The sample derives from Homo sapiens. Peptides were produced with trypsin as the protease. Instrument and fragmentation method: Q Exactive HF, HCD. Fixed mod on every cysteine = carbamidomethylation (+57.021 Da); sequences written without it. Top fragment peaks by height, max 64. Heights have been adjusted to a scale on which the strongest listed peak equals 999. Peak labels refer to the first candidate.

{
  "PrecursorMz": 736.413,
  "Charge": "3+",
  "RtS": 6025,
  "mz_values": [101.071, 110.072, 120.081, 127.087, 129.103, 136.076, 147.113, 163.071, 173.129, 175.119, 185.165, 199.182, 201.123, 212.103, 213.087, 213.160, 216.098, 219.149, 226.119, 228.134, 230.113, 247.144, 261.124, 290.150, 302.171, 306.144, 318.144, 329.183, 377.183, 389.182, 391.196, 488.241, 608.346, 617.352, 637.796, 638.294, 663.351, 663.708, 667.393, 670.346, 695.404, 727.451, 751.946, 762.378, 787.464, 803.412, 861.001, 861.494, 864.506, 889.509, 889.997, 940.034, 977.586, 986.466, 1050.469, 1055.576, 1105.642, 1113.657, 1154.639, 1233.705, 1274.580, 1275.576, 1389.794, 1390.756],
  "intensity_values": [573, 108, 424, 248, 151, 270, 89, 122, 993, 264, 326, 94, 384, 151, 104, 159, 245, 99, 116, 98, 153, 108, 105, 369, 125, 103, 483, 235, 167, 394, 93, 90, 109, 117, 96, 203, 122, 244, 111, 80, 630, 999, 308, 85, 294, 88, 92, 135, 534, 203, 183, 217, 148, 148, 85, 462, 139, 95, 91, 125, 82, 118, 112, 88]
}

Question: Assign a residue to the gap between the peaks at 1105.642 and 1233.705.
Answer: The step is 128.063; glutamine (Q) has residue mass 128.059 and matches it.

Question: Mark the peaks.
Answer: 175.119: y1, 727.451: y6, 864.506: y7, 977.586: y8, 1105.642: y9, 1233.705: y10, 617.352: y10^2, 1389.794: y12, 695.404: y12^2, 751.946: y13^2, 787.464: y14^2, 861.001: y15^2, 889.509: y16^2, 940.034: y17^2, 201.123: b2, 329.183: b3, 608.346: y10-18^2, 173.129: a2, 212.103: QT-18 internal, 228.134: VQ internal, 230.113: QT internal, 306.144: TGF internal, 377.183: TGFA internal, 101.071: immonium Q, 110.072: immonium H, 120.081: immonium F

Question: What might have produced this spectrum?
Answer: SLQTGFAIGVQQLHPTLIQR
How sure: 99%
Next best: none

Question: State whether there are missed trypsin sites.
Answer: Missed sites: 0.

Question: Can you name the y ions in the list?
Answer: y1, y6, y7, y8, y9, y10, y12, y13, y14, y15, y16 and y17.